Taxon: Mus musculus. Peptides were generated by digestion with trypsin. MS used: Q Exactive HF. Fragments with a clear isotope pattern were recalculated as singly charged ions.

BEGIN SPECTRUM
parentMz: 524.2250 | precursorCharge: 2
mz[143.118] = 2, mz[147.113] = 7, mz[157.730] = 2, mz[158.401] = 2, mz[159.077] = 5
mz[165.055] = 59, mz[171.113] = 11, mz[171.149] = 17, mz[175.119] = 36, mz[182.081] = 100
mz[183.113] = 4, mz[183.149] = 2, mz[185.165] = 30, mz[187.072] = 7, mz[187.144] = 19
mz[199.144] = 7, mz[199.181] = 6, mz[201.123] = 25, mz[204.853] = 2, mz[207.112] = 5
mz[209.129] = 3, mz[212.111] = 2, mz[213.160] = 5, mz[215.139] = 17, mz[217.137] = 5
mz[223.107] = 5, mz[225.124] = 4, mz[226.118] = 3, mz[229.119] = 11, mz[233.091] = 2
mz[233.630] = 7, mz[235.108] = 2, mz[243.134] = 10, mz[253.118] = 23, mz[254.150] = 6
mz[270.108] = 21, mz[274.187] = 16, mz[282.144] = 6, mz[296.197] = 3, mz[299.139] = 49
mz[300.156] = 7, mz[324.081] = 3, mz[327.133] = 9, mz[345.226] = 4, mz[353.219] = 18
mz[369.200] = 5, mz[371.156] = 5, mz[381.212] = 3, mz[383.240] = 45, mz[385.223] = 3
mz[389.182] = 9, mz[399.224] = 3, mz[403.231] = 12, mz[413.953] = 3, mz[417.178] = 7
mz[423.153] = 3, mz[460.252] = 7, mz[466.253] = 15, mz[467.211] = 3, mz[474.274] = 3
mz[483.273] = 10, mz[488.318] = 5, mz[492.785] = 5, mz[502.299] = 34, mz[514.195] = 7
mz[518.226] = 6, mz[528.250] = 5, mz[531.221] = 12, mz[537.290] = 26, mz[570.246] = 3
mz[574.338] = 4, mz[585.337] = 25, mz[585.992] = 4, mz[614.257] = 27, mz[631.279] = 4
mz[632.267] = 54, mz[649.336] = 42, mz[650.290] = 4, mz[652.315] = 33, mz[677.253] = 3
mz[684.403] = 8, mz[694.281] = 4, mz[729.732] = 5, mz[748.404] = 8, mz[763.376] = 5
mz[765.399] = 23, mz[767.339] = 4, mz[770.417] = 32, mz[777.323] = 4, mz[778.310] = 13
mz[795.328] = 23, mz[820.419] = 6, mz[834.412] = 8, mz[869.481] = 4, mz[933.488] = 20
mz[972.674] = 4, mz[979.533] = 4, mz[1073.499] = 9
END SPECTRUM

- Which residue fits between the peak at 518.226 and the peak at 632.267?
  With a residue mass of 114.043, asparagine (N) matches the gap of 114.041.

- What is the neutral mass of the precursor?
  M = (m/z − 1.00728) × 2 = 1046.435 Da.

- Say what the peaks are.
  182.081 -> y1 +Y, 253.118 -> y2 +A, 371.156 -> b4, 518.226 -> b5 +F, 632.267 -> b6 +N, 795.328 -> b7 +Y, 235.108 -> y2-H2O, 614.257 -> b6-H2O, 777.323 -> b7-H2O, 778.310 -> b7-NH3, 171.113 -> a2, 767.339 -> a7, 270.108 -> int(PGD), 417.178 -> int(PGDF), 531.221 -> int(PGDFN), 694.281 -> int(PGDFNY)

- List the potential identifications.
  TPGDFNYAY 0.98